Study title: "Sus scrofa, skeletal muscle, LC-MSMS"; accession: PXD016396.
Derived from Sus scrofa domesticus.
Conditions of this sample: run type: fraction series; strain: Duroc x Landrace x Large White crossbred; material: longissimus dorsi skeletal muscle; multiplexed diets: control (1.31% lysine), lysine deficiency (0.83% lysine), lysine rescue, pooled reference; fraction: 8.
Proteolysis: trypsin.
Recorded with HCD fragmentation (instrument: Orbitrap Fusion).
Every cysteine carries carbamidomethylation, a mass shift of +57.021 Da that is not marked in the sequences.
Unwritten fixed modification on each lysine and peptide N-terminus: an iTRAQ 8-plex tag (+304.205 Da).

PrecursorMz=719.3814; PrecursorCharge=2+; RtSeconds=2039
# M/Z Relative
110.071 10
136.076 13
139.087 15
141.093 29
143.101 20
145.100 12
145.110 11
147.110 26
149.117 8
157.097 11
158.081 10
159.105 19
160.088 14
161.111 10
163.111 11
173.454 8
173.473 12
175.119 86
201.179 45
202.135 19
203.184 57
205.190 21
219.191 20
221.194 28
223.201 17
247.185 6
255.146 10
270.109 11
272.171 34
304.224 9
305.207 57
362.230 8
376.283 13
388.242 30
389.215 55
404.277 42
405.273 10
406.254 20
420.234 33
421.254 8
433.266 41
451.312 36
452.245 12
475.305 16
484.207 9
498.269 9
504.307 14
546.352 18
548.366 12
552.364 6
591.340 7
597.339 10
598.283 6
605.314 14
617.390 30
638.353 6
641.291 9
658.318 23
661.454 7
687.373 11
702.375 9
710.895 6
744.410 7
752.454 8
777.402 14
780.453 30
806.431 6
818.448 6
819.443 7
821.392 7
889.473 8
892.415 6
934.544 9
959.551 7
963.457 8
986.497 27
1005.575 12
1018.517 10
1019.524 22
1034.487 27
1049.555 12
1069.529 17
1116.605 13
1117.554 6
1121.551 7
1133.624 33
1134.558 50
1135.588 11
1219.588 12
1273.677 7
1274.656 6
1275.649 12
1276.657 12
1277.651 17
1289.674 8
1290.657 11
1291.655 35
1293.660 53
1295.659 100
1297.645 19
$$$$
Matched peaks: y1 (175.119); y3 (389.215); y6 (658.318); y7 (821.392); y8 (892.415); y9 (963.457); y10 (1034.487); b1 (404.277); b3 (546.352); b4 (617.390); b5 (780.453); b7 (934.544); b8 (1049.555); y6-17 (641.291); a1 (376.283); int(PGD) (270.109); Imm-Y (136.076)
Ranking:
  VAAAYPGDVDR [0.99]
Elemental formula: C56[13C]7H100N17[15N]O20
Error: -5.8 ppm
Share of listed intensity explained: 21%
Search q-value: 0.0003
Precursor neutral mass: 1436.748 Da
Order not shown by the fragments: P6-G7, V9-D10